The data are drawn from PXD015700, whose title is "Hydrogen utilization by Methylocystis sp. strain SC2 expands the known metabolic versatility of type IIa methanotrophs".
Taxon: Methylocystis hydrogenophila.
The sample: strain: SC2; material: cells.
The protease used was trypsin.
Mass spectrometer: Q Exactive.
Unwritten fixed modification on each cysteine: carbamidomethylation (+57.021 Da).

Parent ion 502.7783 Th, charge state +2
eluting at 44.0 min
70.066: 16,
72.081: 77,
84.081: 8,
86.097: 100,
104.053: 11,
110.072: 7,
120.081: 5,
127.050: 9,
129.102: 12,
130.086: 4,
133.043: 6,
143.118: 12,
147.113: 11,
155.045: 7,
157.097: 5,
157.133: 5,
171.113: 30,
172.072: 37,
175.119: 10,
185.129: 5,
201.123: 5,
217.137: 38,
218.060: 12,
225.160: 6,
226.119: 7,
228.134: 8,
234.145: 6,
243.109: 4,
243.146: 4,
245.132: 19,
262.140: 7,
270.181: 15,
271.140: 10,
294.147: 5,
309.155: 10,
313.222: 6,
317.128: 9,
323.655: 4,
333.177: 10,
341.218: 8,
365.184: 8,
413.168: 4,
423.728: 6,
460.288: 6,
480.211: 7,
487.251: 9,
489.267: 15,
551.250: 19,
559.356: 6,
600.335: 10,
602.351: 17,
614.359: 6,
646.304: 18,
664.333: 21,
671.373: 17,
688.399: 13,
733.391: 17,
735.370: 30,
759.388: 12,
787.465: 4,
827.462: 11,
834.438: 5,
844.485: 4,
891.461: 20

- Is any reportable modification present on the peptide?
  Yes. Mods: oxidation on M9.

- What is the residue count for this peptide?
  It contains 10 residues.

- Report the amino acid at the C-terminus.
  Lysine (K)

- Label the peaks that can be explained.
  y1 (147.113) | y2 (294.147) | y3 (365.184) | y4 (480.211) | y5 (551.250) | y6 (664.333) | y7 (735.370) | y8 (834.438) | y9 (891.461) | b2 (171.113) | b3 (270.181) | b4 (341.218) | y1-H2O (129.102) | y1-NH3 (130.086) | y5-CH4SO (487.251) | y6-CH4SO (600.335) | y7-CH4SO (671.373) | y9-CH4SO (827.462) | a2 (143.118) | a4 (313.222) | internal GV (157.097) | internal AL-CO (157.133) | internal AL (185.129) | internal GVA (228.134) | imm V (72.081) | imm K-NH3 (84.081) | imm L/I (86.097) | imm M (104.053)

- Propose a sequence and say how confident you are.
  IGVALADAM[+15.9949]K [90%]
Another precursor seems to contribute: CGVEVTLAR/2 at m/z 502.76, with y1 (175.119) | b2 (218.060) | b3 (317.128) | y4 (460.288) | y5 (559.356) | y6 (688.399) | y7 (787.465) | y8 (844.485)